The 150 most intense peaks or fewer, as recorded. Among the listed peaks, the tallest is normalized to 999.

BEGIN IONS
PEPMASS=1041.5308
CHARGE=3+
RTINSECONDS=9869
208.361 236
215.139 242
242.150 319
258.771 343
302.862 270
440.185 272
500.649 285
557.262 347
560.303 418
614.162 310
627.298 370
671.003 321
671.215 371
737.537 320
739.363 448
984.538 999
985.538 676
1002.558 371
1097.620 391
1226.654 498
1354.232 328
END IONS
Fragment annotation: b2 = 242.15; y5 = 560.30; internal PETEVA = 627.30; y9 = 984.54; y9 iso1 = 985.54; y10 = 1097.62; y11 = 1226.65
First choice: IQPETEVAMSPDVSGEIIELPVVEGQEVK
Confidence in the match: low, 60%
Runners-up: something else - low, 40%
Observed mass: 3121.571 Da

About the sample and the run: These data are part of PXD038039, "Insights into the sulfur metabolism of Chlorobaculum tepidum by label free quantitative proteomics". Species sampled: Chlorobaculum tepidum TLS. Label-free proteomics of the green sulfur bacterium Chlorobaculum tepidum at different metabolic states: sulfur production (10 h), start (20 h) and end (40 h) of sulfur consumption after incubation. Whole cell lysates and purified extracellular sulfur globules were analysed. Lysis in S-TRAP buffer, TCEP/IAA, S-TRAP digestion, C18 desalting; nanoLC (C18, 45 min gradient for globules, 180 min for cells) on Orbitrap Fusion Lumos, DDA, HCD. Recorded for this sample: material: whole cell lysate; time: 40 hours post incubation. Cleavage enzyme: trypsin. The fragmentation method was HCD.